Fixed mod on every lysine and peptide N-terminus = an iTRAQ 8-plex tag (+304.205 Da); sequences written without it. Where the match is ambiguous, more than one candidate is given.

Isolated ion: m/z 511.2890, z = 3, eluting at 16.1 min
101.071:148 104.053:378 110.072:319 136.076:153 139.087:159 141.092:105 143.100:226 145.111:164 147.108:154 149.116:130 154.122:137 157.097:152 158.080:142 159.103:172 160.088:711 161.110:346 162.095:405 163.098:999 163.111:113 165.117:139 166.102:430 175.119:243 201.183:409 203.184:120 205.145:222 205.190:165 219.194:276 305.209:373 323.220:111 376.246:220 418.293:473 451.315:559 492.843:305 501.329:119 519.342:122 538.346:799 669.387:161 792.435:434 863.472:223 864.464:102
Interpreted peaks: 451.32 is y1 | 538.35 is y2 | 669.39 is y3 | 418.29 is b1 | 519.34 is b2 | 792.44 is b5 | 863.47 is b6 | 501.33 is b2-H2O | 104.05 is imm(M) | 305.21 is cleaved tag
Call: ITTGDAMSK
Confidence: near certain
Elemental formula: C51[13C]14H114N16[15N]2O21S
Explained intensity: 33%
Backbone bonds with an ion: 6 of 8
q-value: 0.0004
Protein: Coactosin-like protein (A0A3Q1G764)
Location: 64-72
Species: Acanthochromis polyacanthus
Measured neutral mass: 1530.845 Da
Order not fixed by the main ion series: T3-D5

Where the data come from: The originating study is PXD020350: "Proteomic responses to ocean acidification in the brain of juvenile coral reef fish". The sample derives from Acanthochromis polyacanthus. Recorded for this sample: material: whole brain; time: juvenile, 5 weeks old; extract: protein, tryptic peptides, SCX fractionated; mixed channels: control and elevated CO2 (short-term, long-term, inter-generational) for sensitive and tolerant parental phenotypes. Digested with trypsin. Acquisition instrument: Q Exactive HF.